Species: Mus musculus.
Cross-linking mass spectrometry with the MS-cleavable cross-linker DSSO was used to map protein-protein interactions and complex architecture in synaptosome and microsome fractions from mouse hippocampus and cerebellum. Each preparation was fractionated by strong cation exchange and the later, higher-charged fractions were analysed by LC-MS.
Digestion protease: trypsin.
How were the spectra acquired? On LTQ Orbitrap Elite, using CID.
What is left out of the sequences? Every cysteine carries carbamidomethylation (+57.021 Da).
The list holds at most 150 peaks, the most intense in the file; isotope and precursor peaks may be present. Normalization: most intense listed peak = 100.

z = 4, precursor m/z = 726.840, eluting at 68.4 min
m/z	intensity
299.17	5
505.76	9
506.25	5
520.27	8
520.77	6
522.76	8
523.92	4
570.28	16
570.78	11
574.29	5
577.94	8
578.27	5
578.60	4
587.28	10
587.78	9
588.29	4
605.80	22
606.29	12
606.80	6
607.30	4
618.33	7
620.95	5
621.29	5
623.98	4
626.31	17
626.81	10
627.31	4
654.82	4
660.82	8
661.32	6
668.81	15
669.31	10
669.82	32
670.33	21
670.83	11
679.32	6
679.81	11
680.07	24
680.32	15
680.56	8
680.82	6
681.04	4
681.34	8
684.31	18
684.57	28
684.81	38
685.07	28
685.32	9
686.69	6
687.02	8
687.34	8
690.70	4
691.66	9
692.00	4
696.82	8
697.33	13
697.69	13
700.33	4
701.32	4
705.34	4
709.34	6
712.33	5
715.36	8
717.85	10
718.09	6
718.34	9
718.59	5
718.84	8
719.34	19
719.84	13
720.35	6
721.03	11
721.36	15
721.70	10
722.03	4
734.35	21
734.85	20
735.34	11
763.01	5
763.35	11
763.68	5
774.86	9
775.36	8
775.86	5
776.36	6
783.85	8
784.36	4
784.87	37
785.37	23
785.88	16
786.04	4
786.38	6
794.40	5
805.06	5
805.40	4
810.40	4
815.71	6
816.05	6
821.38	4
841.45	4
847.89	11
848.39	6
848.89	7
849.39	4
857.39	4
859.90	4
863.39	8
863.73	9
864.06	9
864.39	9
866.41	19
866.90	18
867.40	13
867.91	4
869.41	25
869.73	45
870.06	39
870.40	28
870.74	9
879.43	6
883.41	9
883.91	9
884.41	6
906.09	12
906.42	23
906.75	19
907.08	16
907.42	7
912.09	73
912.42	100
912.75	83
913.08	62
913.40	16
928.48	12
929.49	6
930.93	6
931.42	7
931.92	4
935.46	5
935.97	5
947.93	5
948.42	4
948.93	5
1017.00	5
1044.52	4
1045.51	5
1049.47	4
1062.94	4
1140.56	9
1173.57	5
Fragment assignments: 574.29 y5, 505.76 y9++, 570.28 y10++, 605.80 y11++, 669.82 y12++, 734.35 y13++, 784.87 y14++, 866.41 y15++, 577.94 y15+++, 930.93 y16++, 620.95 y16+++, 763.01 y20+++, 869.41 y22+++, 912.09 y23+++, 684.31 y23++++, 299.17 b3, 618.33 b5, 1044.52 b9, 522.76 b9++, 1173.57 b10, 587.28 b10++, 668.81 b11++, 719.34 b12++, 783.85 b13++, 847.89 b14++, 883.41 b15++, 947.93 b16++, 660.82 y12-H2O++, 857.39 y15-H2O++, 774.86 b13-H2O++, 506.25 y9++ iso1, 570.78 y10++ iso1, 578.27 y15+++ iso1, 578.60 y15+++ iso2, 587.78 b10++ iso1, 588.29 b10++ iso2, 621.29 y16+++ iso1, 661.32 y12-H2O++ iso1, 669.31 b11++ iso1, 670.33 y12++ iso1, 670.83 y12++ iso2, 684.57 y23++++ iso1, 684.81 y23++++ iso2, 685.07 y23++++ iso3, 719.84 b12++ iso1, 720.35 b12++ iso2, 734.85 y13++ iso1, 735.34 y13++ iso2, 763.35 y20+++ iso1, 763.68 y20+++ iso2, 775.36 b13-H2O++ iso1, 775.86 b13-H2O++ iso2, 776.36 b13-H2O++ iso3, 785.37 y14++ iso1, 785.88 y14++ iso2, 786.38 y14++ iso3, 848.39 b14++ iso1, 848.89 b14++ iso2, 849.39 b14++ iso3, 866.90 y15++ iso1, 867.40 y15++ iso2, 867.91 y15++ iso3, 883.91 b15++ iso1, 884.41 b15++ iso2, 912.42 y23+++ iso1, 912.75 y23+++ iso2, 913.08 y23+++ iso3, 931.42 y16++ iso1, 931.92 y16++ iso2, 1045.51 b9 iso1
Best match: AVQYRPEAEEYTEQAEAEHVEAAQR
Probability correct: 99%
Not ruled out: nothing close
Monoisotopic mass: 2903.3322 Da | Backbone bonds with an ion: 12 of 24 | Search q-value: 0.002 | Neutral mass: 2903.331 Da | Termini: one end was not made by the enzyme | Residues the ladder does not order: A1-V2, Y4-R5, P6-E9, A17-V20, E21-R25